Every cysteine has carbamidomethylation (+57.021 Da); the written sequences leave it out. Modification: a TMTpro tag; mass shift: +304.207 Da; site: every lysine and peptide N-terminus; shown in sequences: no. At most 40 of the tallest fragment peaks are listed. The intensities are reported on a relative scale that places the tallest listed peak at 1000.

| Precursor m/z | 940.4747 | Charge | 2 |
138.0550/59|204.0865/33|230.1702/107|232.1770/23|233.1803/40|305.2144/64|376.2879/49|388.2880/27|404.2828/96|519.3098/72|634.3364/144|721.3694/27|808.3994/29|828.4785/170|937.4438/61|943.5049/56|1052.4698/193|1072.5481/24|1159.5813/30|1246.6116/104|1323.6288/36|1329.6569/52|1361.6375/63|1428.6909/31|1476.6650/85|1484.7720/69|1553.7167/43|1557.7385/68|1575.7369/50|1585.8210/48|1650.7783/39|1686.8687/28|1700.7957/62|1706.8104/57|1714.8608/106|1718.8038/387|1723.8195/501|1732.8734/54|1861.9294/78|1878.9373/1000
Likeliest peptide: VDDSSEDKTEF - 99%
Modified residues: only the fixed ones
Theoretical neutral mass: 1878.9344 Da
Intensity explained: 36%
Order not fixed by the main ion series: none
Labelled peaks:
305.21,tag ion
376.29,a1
404.28,b1
519.31,b2
634.34,b3
721.37,b4
808.40,b5
828.48,y4
937.44,b6
943.50,y5
1052.47,b7
1072.55,y6
1159.58,y7
1246.61,y8
1361.64,y9
1476.67,y10
1484.77,b8
1585.82,b9
1686.87,a10
1714.86,b10

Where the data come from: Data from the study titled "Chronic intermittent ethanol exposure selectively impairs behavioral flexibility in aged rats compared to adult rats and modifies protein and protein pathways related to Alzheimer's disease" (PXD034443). This one is from Rattus norvegicus. Sample details: material: hippocampus; time: young adult (8 weeks old at start); tmt mix: ethanol gavage and water gavage rats; fraction: 8. Cleaved with trypsin. MS instrument: Q Exactive HF.